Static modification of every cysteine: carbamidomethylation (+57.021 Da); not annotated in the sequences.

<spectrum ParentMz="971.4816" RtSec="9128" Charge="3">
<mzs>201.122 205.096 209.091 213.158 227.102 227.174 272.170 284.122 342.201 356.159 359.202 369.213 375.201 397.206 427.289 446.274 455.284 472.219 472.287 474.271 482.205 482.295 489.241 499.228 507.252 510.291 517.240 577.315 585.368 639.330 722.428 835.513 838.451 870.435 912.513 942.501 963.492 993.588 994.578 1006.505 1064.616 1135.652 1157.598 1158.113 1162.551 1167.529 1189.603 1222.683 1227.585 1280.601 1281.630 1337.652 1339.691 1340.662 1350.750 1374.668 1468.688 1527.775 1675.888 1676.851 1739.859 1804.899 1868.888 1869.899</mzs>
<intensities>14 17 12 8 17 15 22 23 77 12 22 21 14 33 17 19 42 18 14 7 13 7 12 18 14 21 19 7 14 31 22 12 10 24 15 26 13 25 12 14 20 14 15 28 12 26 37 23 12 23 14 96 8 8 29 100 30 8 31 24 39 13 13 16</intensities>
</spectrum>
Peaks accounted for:
ion	m/z
y2	272.170
y3	359.202
y4	472.287
y5	585.368
y6	722.428
y7	835.513
y9	993.588
y10	1064.616
y11	1135.652
y12	1222.683
y15	1527.775
y17	1739.859
y17^2	870.435
y18	1868.888
y23^2	1189.603
b2	205.096
y18-CH4SO	1804.899
y23-CH4SO^2	1157.598
b6-H2O	517.240
internal PEG	284.122
internal PEGL	397.206
internal PEGLI	510.291
internal PEGLIE	639.330
y18 M+1	1869.899
Best match: GFGSSVPEGLIEPDSM[+15.9949]ASAASALHLLSPR
Posterior probability: 0.98
Modifications: oxidation on M16 | Elemental formula: C126H202N34O43S | Error: -5.4 ppm | Intensity explained: 36% | Bonds covered: 15 of 28 | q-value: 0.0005 | Protein match: Enhancer of mRNA-decapping protein 4 (Edc4, G5E896) | Protein's organism: Mus musculus | Precursor neutral mass: 2911.423 Da

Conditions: The material is from Mus musculus. Sample conditions: treatment: proximity labeling with Lamp1 bait. Digested with trypsin. Which instrument and fragmentation? Q Exactive and HCD.